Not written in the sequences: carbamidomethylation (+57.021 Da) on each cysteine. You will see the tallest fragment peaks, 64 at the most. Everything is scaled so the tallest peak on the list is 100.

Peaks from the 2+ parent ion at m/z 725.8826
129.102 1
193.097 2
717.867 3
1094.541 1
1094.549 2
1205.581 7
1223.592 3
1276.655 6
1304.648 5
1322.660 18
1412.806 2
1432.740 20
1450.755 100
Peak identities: 129.102: y_1-H2O | 1094.549: y_9 | 1205.581: b_10 | 1223.592: y_10 | 1276.655: a_11 | 1304.648: b_11 | 1322.660: y_11 | 1450.755: precursor
Best candidate: KVEAQLQELQVK with a calcium ion in place of two protons (+37.947 Da) (unlocalised) [0.40]

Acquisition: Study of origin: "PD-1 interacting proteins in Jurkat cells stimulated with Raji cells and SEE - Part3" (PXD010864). Sample from Homo sapiens. The sample: strain: Jurkat T cells with Raji B cells; material: cell lysate; extract: Strep-Tactin affinity purification of PD-1 complexes. Protein cleavage by trypsin. Measured on Orbitrap Fusion Lumos. Fragments with a clear isotope pattern were recalculated as singly charged ions.